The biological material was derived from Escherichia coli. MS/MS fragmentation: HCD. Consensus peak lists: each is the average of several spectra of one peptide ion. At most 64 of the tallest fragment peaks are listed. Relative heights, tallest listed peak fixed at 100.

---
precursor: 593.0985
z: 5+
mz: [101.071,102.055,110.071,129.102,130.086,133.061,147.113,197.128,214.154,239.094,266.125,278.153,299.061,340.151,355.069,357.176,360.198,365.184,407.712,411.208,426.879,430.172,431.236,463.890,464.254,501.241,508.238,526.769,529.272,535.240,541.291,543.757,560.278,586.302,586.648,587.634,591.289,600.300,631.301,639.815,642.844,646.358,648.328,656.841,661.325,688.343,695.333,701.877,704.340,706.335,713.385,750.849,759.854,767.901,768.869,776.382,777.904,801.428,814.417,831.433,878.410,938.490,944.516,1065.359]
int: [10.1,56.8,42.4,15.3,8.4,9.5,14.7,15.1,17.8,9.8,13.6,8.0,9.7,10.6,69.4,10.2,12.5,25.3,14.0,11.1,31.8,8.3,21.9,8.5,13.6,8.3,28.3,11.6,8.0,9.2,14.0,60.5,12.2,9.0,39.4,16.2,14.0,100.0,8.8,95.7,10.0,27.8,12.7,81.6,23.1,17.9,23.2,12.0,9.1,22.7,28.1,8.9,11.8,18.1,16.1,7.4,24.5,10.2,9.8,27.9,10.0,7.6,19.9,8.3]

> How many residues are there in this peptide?
It has 26 residues.

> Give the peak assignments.
b11^2+ 600.30
y11^2+ 639.82
b12^2+ 656.84
b10^2+ 543.76
E immonium 102.06
H immonium 110.07
y11^3+ 426.88
b9^2+ 508.24
b13^2+ 713.39
y3 365.18
b14^2+ 777.90
y6 688.34
y1-H2O 129.10
y1 147.11
y10^2+ 591.29
y4 464.25
b2 266.13
b12-NH3^2+ 648.33
y13-H2O^2+ 759.85
y9^2+ 526.77
int(GGEI) 357.18
y7 801.43
Q immonium 101.07
b8 878.41
b10-NH3^2+ 535.24
y12^2+ 704.34
y11-NH3^2+ 631.30
y1-NH3 130.09
y2 278.15
y8 938.49

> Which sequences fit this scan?
* HQQQGGEIHALLLEEPENHLSHVSMK: 99%

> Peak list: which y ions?
y1, y2, y3, y4, y6, y7, y8, y9, y10, y11 and y12.